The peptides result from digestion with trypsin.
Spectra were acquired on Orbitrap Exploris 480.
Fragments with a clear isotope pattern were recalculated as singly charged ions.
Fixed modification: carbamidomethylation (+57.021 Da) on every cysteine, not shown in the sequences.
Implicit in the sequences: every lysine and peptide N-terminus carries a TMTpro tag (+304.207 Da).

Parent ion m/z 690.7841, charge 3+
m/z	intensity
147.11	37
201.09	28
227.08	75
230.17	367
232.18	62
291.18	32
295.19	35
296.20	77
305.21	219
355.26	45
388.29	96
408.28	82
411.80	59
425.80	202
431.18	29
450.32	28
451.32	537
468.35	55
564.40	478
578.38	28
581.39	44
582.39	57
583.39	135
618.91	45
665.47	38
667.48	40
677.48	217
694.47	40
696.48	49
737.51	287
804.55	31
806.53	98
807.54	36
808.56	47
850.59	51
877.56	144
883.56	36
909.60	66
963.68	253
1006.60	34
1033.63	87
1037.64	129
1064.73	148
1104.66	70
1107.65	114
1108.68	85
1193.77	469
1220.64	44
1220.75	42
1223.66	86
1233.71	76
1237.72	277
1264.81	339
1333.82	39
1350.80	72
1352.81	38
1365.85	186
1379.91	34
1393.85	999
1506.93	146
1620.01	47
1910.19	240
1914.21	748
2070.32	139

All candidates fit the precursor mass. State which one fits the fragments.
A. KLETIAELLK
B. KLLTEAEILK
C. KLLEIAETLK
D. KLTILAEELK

B. b and y ions matched in the spectrum: 15 for A, 18 for B, 11 for C and 11 for D.

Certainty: confident, 99%
Fragment matches:
mz,ion
201.09,int. EA
305.21,intact tag
425.80,b2²⁺
431.18,int. TEAE
451.32,y1
564.40,y2
677.48,y3
737.51,b1
806.53,y4
850.59,b2
877.56,y5
963.68,b3
1006.60,y6
1064.73,b4
1107.65,y7
1193.77,b5
1264.81,b6
1333.82,y9
1365.85,a7
1393.85,b7
1506.93,b8
1620.01,b9
2070.32,parent